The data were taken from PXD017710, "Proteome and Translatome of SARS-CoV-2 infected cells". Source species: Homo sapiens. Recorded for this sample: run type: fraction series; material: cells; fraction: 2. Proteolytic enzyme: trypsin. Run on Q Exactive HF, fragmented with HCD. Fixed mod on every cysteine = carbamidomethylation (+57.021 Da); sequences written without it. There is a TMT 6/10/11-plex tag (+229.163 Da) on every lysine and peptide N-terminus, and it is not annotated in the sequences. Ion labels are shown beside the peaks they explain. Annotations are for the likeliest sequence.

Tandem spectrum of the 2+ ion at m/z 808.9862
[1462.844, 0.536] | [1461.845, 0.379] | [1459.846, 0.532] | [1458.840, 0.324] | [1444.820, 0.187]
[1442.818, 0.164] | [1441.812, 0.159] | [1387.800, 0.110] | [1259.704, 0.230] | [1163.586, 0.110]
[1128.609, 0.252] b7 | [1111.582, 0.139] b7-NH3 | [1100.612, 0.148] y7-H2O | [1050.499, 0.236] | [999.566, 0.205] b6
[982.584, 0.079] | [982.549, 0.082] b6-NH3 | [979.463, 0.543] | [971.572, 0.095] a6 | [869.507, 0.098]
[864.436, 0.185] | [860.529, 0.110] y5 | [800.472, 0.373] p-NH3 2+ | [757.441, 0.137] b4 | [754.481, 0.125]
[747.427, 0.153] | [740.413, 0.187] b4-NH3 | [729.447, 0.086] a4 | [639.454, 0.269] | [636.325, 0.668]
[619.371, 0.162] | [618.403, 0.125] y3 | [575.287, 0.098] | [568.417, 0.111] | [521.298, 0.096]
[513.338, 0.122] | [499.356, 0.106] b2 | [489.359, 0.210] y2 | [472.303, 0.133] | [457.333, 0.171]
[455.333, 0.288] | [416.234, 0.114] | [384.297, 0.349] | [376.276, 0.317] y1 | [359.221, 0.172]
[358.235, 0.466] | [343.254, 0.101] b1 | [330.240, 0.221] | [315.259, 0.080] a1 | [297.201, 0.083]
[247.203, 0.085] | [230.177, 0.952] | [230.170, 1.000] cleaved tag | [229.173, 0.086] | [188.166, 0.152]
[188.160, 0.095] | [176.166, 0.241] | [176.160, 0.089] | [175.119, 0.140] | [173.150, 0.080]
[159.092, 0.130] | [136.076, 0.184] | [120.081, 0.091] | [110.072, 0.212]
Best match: LREEIEELK [high]
Mods: only the fixed ones
Formula: C66[13C]8H127N15[15N]2O22
Bond coverage: 6 of 8
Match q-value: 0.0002
Protein match: General vesicular transport factor p115 (USO1, O60763)
Organism: Homo sapiens
Measured neutral mass: 1615.958 Da